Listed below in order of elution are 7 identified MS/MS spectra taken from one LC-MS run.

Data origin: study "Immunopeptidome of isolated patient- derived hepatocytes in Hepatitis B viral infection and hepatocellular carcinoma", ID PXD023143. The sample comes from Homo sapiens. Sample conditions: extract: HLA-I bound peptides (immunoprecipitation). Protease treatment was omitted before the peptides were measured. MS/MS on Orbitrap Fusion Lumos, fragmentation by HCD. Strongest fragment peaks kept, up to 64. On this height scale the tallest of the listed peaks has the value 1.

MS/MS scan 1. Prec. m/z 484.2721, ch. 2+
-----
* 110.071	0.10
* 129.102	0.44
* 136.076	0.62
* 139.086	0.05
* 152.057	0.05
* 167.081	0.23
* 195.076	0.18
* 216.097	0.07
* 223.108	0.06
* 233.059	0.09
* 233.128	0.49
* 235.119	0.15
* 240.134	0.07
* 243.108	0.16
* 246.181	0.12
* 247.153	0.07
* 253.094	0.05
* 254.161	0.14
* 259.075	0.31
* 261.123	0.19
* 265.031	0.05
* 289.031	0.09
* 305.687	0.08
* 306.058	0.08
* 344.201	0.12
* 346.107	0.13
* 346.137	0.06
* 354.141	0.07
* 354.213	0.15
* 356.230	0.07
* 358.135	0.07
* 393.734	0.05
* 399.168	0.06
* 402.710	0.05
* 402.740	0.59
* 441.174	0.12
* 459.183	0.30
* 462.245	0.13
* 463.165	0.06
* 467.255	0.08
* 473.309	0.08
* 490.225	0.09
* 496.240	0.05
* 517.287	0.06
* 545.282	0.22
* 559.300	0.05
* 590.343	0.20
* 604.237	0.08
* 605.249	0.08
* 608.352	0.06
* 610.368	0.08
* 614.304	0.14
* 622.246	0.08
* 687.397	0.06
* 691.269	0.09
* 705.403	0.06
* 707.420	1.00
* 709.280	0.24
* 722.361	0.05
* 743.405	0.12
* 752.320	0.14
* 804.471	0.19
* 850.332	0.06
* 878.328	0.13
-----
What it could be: {"YPPHVQKV": "99%"}
Observed mass: 966.530 Da
Residues whose order the peaks leave open: V5-Q6, K7-V8
Peak assignments:
-----
* 110.071	0.10 immonium H
* 129.102	0.44 ?
* 136.076	0.62 immonium Y
* 139.086	0.05 ?
* 152.057	0.05 ?
* 167.081	0.23 ?
* 195.076	0.18 ?
* 216.097	0.07 ?
* 223.108	0.06 ?
* 233.059	0.09 ?
* 233.128	0.49 a2
* 235.119	0.15 int. PH
* 240.134	0.07 ?
* 243.108	0.16 ?
* 246.181	0.12 y2
* 247.153	0.07 ?
* 253.094	0.05 ?
* 254.161	0.14 ?
* 259.075	0.31 ?
* 261.123	0.19 b2
* 265.031	0.05 ?
* 289.031	0.09 ?
* 305.687	0.08 y5^2+
* 306.058	0.08 ?
* 344.201	0.12 ?
* 346.107	0.13 ?
* 346.137	0.06 ?
* 354.141	0.07 ?
* 354.213	0.15 y6^2+
* 356.230	0.07 y3-18
* 358.135	0.07 ?
* 393.734	0.05 ?
* 399.168	0.06 ?
* 402.710	0.05 ?
* 402.740	0.59 y7^2+
* 441.174	0.12 ?
* 459.183	0.30 ?
* 462.245	0.13 int. PHVQ
* 463.165	0.06 ?
* 467.255	0.08 ?
* 473.309	0.08 y4
* 490.225	0.09 ?
* 496.240	0.05 ?
* 517.287	0.06 ?
* 545.282	0.22 ?
* 559.300	0.05 int. PPHVQ
* 590.343	0.20 int. PHVQK
* 604.237	0.08 ?
* 605.249	0.08 ?
* 608.352	0.06 ?
* 610.368	0.08 y5
* 614.304	0.14 ?
* 622.246	0.08 ?
* 687.397	0.06 int. PPHVQK
* 691.269	0.09 ?
* 705.403	0.06 ?
* 707.420	1.00 y6
* 709.280	0.24 ?
* 722.361	0.05 b6
* 743.405	0.12 ?
* 752.320	0.14 ?
* 804.471	0.19 y7
* 850.332	0.06 ?
* 878.328	0.13 ?
-----

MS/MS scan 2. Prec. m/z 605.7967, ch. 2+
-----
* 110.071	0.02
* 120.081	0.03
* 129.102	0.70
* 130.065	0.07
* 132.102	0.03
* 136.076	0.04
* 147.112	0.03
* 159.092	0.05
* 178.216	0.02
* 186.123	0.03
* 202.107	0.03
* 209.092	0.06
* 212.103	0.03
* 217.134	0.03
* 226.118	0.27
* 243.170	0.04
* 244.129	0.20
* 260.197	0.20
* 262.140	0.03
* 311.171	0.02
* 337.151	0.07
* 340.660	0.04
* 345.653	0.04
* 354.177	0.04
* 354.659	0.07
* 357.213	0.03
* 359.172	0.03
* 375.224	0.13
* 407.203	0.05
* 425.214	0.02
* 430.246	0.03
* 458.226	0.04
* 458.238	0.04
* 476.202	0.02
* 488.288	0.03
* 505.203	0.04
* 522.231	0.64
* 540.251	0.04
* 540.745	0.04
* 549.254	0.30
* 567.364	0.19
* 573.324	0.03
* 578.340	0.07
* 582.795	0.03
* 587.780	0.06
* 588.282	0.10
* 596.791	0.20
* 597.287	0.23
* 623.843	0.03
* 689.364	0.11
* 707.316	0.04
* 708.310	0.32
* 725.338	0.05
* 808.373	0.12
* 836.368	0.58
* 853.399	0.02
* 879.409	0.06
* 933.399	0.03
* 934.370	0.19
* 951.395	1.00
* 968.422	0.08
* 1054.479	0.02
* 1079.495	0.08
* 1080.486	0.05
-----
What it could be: {"RYSDWQDKL": "99%"}
Observed mass: 1209.579 Da
Residues whose order the peaks leave open: Y2-S3
Peak assignments:
-----
* 110.071	0.02 ?
* 120.081	0.03 ?
* 129.102	0.70 ?
* 130.065	0.07 ?
* 132.102	0.03 y1
* 136.076	0.04 immonium Y
* 147.112	0.03 ?
* 159.092	0.05 immonium W
* 178.216	0.02 ?
* 186.123	0.03 ?
* 202.107	0.03 ?
* 209.092	0.06 ?
* 212.103	0.03 ?
* 217.134	0.03 ?
* 226.118	0.27 ?
* 243.170	0.04 y2-17
* 244.129	0.20 int. DK
* 260.197	0.20 y2
* 262.140	0.03 ?
* 311.171	0.02 ?
* 337.151	0.07 ?
* 340.660	0.04 ?
* 345.653	0.04 b5-18^2+
* 354.177	0.04 ?
* 354.659	0.07 b5^2+
* 357.213	0.03 y3-18
* 359.172	0.03 ?
* 375.224	0.13 y3
* 407.203	0.05 b3
* 425.214	0.02 ?
* 430.246	0.03 ?
* 458.226	0.04 ?
* 458.238	0.04 ?
* 476.202	0.02 b7^2+
* 488.288	0.03 ?
* 505.203	0.04 b4-17
* 522.231	0.64 b4
* 540.251	0.04 b8^2+
* 540.745	0.04 ?
* 549.254	0.30 ?
* 567.364	0.19 ?
* 573.324	0.03 ?
* 578.340	0.07 ?
* 582.795	0.03 ?
* 587.780	0.06 ?
* 588.282	0.10 ?
* 596.791	0.20 parent-18^2+
* 597.287	0.23 parent-17^2+
* 623.843	0.03 ?
* 689.364	0.11 y5
* 707.316	0.04 ?
* 708.310	0.32 b5
* 725.338	0.05 ?
* 808.373	0.12 a6
* 836.368	0.58 b6
* 853.399	0.02 ?
* 879.409	0.06 ?
* 933.399	0.03 ?
* 934.370	0.19 b7-17
* 951.395	1.00 b7
* 968.422	0.08 ?
* 1054.479	0.02 y8
* 1079.495	0.08 b8
* 1080.486	0.05 ?
-----

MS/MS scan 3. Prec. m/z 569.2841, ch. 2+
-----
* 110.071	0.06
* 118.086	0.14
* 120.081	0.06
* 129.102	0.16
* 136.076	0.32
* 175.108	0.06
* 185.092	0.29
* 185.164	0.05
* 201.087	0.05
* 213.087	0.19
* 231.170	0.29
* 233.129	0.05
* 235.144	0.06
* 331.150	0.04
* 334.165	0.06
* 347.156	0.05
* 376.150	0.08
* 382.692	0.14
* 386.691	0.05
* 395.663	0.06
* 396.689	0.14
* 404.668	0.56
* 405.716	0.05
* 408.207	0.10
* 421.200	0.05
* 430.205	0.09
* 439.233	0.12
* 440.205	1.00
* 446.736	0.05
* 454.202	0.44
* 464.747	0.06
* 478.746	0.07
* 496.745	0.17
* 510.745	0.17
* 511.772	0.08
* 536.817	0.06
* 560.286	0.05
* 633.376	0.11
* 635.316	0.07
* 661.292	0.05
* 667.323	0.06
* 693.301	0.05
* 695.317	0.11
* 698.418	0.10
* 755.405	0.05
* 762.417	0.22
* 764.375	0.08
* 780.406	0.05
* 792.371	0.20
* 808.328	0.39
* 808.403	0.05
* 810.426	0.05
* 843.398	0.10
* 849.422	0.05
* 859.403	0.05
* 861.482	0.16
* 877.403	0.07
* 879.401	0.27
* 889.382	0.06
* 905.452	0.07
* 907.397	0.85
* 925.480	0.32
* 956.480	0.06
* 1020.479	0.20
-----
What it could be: {"DPYERM[Oxidation]VLV": "99%"}
Observed mass: 1136.554 Da
Residues whose order the peaks leave open: none
Peak assignments:
-----
* 110.071	0.06 ?
* 118.086	0.14 y1
* 120.081	0.06 ?
* 129.102	0.16 ?
* 136.076	0.32 immonium Y
* 175.108	0.06 ?
* 185.092	0.29 a2
* 185.164	0.05 ?
* 201.087	0.05 ?
* 213.087	0.19 b2
* 231.170	0.29 y2
* 233.129	0.05 ?
* 235.144	0.06 ?
* 331.150	0.04 b5^2+
* 334.165	0.06 ?
* 347.156	0.05 ?
* 376.150	0.08 b3
* 382.692	0.14 ?
* 386.691	0.05 ?
* 395.663	0.06 b6-18^2+
* 396.689	0.14 ?
* 404.668	0.56 b6^2+
* 405.716	0.05 ?
* 408.207	0.10 ?
* 421.200	0.05 ?
* 430.205	0.09 ?
* 439.233	0.12 ?
* 440.205	1.00 ?
* 446.736	0.05 ?
* 454.202	0.44 b7^2+
* 464.747	0.06 ?
* 478.746	0.07 ?
* 496.745	0.17 ?
* 510.745	0.17 b8^2+
* 511.772	0.08 y8^2+
* 536.817	0.06 ?
* 560.286	0.05 ?
* 633.376	0.11 y5
* 635.316	0.07 ?
* 661.292	0.05 b5
* 667.323	0.06 ?
* 693.301	0.05 int. PYERM[Oxidation]
* 695.317	0.11 ?
* 698.418	0.10 y6-64
* 755.405	0.05 ?
* 762.417	0.22 y6
* 764.375	0.08 ?
* 780.406	0.05 ?
* 792.371	0.20 int. PYERM[Oxidation]V
* 808.328	0.39 b6
* 808.403	0.05 ?
* 810.426	0.05 ?
* 843.398	0.10 b7-64
* 849.422	0.05 ?
* 859.403	0.05 ?
* 861.482	0.16 y7-64
* 877.403	0.07 ?
* 879.401	0.27 a7
* 889.382	0.06 b7-18
* 905.452	0.07 ?
* 907.397	0.85 b7
* 925.480	0.32 y7
* 956.480	0.06 b8-64
* 1020.479	0.20 b8
-----

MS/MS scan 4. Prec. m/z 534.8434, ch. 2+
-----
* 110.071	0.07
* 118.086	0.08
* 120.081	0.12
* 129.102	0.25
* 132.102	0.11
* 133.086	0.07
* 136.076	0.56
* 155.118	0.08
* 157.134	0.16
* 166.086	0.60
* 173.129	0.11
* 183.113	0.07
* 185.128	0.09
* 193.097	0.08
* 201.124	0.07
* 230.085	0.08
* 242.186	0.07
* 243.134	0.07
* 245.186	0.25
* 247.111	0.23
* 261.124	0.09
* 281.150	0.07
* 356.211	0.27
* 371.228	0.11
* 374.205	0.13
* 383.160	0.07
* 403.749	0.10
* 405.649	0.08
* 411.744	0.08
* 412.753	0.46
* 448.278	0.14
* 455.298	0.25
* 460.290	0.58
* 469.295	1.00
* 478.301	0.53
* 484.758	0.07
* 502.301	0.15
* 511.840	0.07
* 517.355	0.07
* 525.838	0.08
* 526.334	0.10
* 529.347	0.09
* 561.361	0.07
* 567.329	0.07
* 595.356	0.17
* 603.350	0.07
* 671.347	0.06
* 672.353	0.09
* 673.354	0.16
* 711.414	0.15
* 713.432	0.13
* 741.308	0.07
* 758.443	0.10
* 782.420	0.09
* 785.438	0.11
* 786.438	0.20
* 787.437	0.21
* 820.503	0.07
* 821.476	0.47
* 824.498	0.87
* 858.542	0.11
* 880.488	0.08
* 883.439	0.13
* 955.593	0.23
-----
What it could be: {"LPLRDTKLL": "99%"}
Observed mass: 1067.672 Da
Residues whose order the peaks leave open: L3-D5, T6-K7
Peak assignments:
-----
* 110.071	0.07 ?
* 118.086	0.08 ?
* 120.081	0.12 ?
* 129.102	0.25 ?
* 132.102	0.11 y1
* 133.086	0.07 ?
* 136.076	0.56 ?
* 155.118	0.08 ?
* 157.134	0.16 ?
* 166.086	0.60 ?
* 173.129	0.11 ?
* 183.113	0.07 ?
* 185.128	0.09 ?
* 193.097	0.08 ?
* 201.124	0.07 ?
* 230.085	0.08 ?
* 242.186	0.07 ?
* 243.134	0.07 ?
* 245.186	0.25 y2
* 247.111	0.23 ?
* 261.124	0.09 ?
* 281.150	0.07 ?
* 356.211	0.27 ?
* 371.228	0.11 ?
* 374.205	0.13 ?
* 383.160	0.07 ?
* 403.749	0.10 b7-18^2+
* 405.649	0.08 ?
* 411.744	0.08 ?
* 412.753	0.46 b7^2+
* 448.278	0.14 ?
* 455.298	0.25 ?
* 460.290	0.58 b8-18^2+
* 469.295	1.00 b8^2+
* 478.301	0.53 y8^2+
* 484.758	0.07 ?
* 502.301	0.15 ?
* 511.840	0.07 ?
* 517.355	0.07 ?
* 525.838	0.08 parent-18^2+
* 526.334	0.10 parent-17^2+
* 529.347	0.09 ?
* 561.361	0.07 ?
* 567.329	0.07 ?
* 595.356	0.17 b5
* 603.350	0.07 ?
* 671.347	0.06 ?
* 672.353	0.09 ?
* 673.354	0.16 ?
* 711.414	0.15 int. PLRDTK
* 713.432	0.13 ?
* 741.308	0.07 ?
* 758.443	0.10 ?
* 782.420	0.09 ?
* 785.438	0.11 ?
* 786.438	0.20 ?
* 787.437	0.21 ?
* 820.503	0.07 ?
* 821.476	0.47 ?
* 824.498	0.87 b7
* 858.542	0.11 y7
* 880.488	0.08 ?
* 883.439	0.13 ?
* 955.593	0.23 y8
-----

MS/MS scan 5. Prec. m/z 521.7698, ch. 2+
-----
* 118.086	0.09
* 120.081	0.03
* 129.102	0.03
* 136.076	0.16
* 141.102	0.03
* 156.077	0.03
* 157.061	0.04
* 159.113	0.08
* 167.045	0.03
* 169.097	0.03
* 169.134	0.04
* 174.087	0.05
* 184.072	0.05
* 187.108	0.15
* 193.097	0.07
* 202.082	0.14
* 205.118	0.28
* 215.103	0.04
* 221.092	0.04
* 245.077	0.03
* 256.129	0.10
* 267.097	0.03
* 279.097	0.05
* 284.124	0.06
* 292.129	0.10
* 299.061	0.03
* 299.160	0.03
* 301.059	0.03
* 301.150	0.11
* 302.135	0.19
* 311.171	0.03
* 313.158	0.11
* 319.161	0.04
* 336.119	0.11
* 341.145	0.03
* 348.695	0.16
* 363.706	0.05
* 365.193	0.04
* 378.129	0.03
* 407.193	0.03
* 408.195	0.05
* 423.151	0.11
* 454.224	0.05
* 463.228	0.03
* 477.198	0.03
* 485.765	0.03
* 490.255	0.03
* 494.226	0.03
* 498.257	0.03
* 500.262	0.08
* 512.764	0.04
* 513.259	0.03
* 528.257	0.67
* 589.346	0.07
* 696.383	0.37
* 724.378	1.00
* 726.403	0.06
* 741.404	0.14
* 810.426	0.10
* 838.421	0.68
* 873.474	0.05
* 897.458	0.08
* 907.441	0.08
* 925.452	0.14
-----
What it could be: {"[Gln->pyro-Glu]-QPRYPVNSV": "99%"}
Observed mass: 1041.525 Da
Residues whose order the peaks leave open: Q1-R3
Peak assignments:
-----
* 118.086	0.09 y1
* 120.081	0.03 ?
* 129.102	0.03 ?
* 136.076	0.16 immonium Y
* 141.102	0.03 ?
* 156.077	0.03 ?
* 157.061	0.04 ?
* 159.113	0.08 ?
* 167.045	0.03 ?
* 169.097	0.03 ?
* 169.134	0.04 ?
* 174.087	0.05 int. NS-28
* 184.072	0.05 int. NS-18
* 187.108	0.15 y2-18
* 193.097	0.07 ?
* 202.082	0.14 int. NS
* 205.118	0.28 y2
* 215.103	0.04 ?
* 221.092	0.04 ?
* 245.077	0.03 ?
* 256.129	0.10 ?
* 267.097	0.03 ?
* 279.097	0.05 ?
* 284.124	0.06 ?
* 292.129	0.10 ?
* 299.061	0.03 ?
* 299.160	0.03 ?
* 301.059	0.03 ?
* 301.150	0.11 y3-18
* 302.135	0.19 y3-17
* 311.171	0.03 int. PVN
* 313.158	0.11 b5^2+
* 319.161	0.04 y3
* 336.119	0.11 ?
* 341.145	0.03 ?
* 348.695	0.16 ?
* 363.706	0.05 ?
* 365.193	0.04 b3
* 378.129	0.03 ?
* 407.193	0.03 ?
* 408.195	0.05 ?
* 423.151	0.11 ?
* 454.224	0.05 b8-18^2+
* 463.228	0.03 b8^2+
* 477.198	0.03 ?
* 485.765	0.03 ?
* 490.255	0.03 ?
* 494.226	0.03 ?
* 498.257	0.03 y5-17
* 500.262	0.08 a4
* 512.764	0.04 parent-18^2+
* 513.259	0.03 parent-17^2+
* 528.257	0.67 b4
* 589.346	0.07 ?
* 696.383	0.37 a6
* 724.378	1.00 b6
* 726.403	0.06 ?
* 741.404	0.14 ?
* 810.426	0.10 a7
* 838.421	0.68 b7
* 873.474	0.05 ?
* 897.458	0.08 a8
* 907.441	0.08 b8-18
* 925.452	0.14 b8
-----

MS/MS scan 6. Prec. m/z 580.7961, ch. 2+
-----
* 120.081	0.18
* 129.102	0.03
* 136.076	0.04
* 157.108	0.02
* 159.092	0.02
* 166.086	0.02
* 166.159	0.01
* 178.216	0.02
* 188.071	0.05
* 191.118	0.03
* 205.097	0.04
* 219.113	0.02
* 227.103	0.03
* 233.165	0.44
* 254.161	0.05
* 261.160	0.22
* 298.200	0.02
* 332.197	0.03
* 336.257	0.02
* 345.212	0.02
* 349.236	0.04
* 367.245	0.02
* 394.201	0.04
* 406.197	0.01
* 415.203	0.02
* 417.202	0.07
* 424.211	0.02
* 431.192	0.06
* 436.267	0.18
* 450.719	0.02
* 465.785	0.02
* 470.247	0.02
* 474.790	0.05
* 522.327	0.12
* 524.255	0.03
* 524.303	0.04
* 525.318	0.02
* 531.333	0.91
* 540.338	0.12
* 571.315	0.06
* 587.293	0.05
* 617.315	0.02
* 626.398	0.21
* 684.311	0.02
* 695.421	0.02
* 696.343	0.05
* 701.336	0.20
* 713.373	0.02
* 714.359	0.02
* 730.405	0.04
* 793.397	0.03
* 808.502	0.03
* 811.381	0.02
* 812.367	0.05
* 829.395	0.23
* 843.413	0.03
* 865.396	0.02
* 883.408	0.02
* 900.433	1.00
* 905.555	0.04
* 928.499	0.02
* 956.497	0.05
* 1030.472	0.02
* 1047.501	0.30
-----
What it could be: {"IFAQNRPEW": "99%"}
Observed mass: 1159.578 Da
Residues whose order the peaks leave open: P7-E8
Peak assignments:
-----
* 120.081	0.18 immonium F
* 129.102	0.03 ?
* 136.076	0.04 ?
* 157.108	0.02 ?
* 159.092	0.02 immonium W
* 166.086	0.02 ?
* 166.159	0.01 ?
* 178.216	0.02 ?
* 188.071	0.05 ?
* 191.118	0.03 int. FA-28
* 205.097	0.04 y1
* 219.113	0.02 int. FA
* 227.103	0.03 int. PE
* 233.165	0.44 a2
* 254.161	0.05 int. RP
* 261.160	0.22 b2
* 298.200	0.02 ?
* 332.197	0.03 b3
* 336.257	0.02 ?
* 345.212	0.02 ?
* 349.236	0.04 ?
* 367.245	0.02 ?
* 394.201	0.04 ?
* 406.197	0.01 y6-18^2+
* 415.203	0.02 y6^2+
* 417.202	0.07 ?
* 424.211	0.02 ?
* 431.192	0.06 y3
* 436.267	0.18 ?
* 450.719	0.02 y7^2+
* 465.785	0.02 ?
* 470.247	0.02 int. AQNR
* 474.790	0.05 ?
* 522.327	0.12 ?
* 524.255	0.03 y8^2+
* 524.303	0.04 ?
* 525.318	0.02 ?
* 531.333	0.91 ?
* 540.338	0.12 ?
* 571.315	0.06 ?
* 587.293	0.05 y4
* 617.315	0.02 ?
* 626.398	0.21 ?
* 684.311	0.02 y5-17
* 695.421	0.02 ?
* 696.343	0.05 ?
* 701.336	0.20 y5
* 713.373	0.02 b6-17
* 714.359	0.02 ?
* 730.405	0.04 b6
* 793.397	0.03 ?
* 808.502	0.03 ?
* 811.381	0.02 y6-18
* 812.367	0.05 y6-17
* 829.395	0.23 y6
* 843.413	0.03 ?
* 865.396	0.02 ?
* 883.408	0.02 y7-17
* 900.433	1.00 y7
* 905.555	0.04 ?
* 928.499	0.02 a8
* 956.497	0.05 b8
* 1030.472	0.02 y8-17
* 1047.501	0.30 y8
-----

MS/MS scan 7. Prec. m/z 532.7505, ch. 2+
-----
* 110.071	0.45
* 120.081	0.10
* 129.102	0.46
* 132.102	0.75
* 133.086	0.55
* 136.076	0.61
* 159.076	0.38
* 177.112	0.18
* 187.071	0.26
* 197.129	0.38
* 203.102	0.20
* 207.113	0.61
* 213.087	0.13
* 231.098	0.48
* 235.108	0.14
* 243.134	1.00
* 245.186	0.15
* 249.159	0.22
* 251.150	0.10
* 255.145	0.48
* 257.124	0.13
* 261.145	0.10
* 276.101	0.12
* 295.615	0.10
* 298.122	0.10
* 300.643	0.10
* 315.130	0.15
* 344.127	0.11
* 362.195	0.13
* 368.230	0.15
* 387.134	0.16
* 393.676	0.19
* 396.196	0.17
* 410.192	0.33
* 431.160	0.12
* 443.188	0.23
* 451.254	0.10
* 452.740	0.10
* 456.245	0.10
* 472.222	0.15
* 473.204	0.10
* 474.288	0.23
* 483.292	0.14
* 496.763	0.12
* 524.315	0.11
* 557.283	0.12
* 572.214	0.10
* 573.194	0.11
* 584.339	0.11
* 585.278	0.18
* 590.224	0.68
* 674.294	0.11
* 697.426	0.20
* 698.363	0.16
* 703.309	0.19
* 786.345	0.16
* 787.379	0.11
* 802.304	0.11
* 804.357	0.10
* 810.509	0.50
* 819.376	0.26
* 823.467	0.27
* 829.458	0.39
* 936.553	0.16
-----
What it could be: {"DAQQM[Oxidation]ITEI": "99%"}
Observed mass: 1063.486 Da
Residues whose order the peaks leave open: D1-A2
Peak assignments:
-----
* 110.071	0.45 ?
* 120.081	0.10 ?
* 129.102	0.46 ?
* 132.102	0.75 y1
* 133.086	0.55 ?
* 136.076	0.61 ?
* 159.076	0.38 a2
* 177.112	0.18 ?
* 187.071	0.26 b2
* 197.129	0.38 ?
* 203.102	0.20 ?
* 207.113	0.61 ?
* 213.087	0.13 ?
* 231.098	0.48 ?
* 235.108	0.14 ?
* 243.134	1.00 y2-18
* 245.186	0.15 ?
* 249.159	0.22 ?
* 251.150	0.10 ?
* 255.145	0.48 ?
* 257.124	0.13 ?
* 261.145	0.10 y2
* 276.101	0.12 ?
* 295.615	0.10 ?
* 298.122	0.10 ?
* 300.643	0.10 ?
* 315.130	0.15 b3
* 344.127	0.11 ?
* 362.195	0.13 y3
* 368.230	0.15 ?
* 387.134	0.16 ?
* 393.676	0.19 ?
* 396.196	0.17 ?
* 410.192	0.33 ?
* 431.160	0.12 ?
* 443.188	0.23 b4
* 451.254	0.10 ?
* 452.740	0.10 ?
* 456.245	0.10 ?
* 472.222	0.15 ?
* 473.204	0.10 ?
* 474.288	0.23 ?
* 483.292	0.14 ?
* 496.763	0.12 ?
* 524.315	0.11 ?
* 557.283	0.12 ?
* 572.214	0.10 b5-18
* 573.194	0.11 b5-17
* 584.339	0.11 ?
* 585.278	0.18 ?
* 590.224	0.68 b5
* 674.294	0.11 ?
* 697.426	0.20 ?
* 698.363	0.16 ?
* 703.309	0.19 b6
* 786.345	0.16 b7-18
* 787.379	0.11 ?
* 802.304	0.11 ?
* 804.357	0.10 b7
* 810.509	0.50 ?
* 819.376	0.26 ?
* 823.467	0.27 ?
* 829.458	0.39 ?
* 936.553	0.16 ?
-----
Probably co-isolated: KLDQVIIHV/2 at m/z 532.83, with y2 (255.15), y3 (368.23), b5 (584.34), b6 (697.43), b7 (810.51), y7 (823.47), y8 (936.55)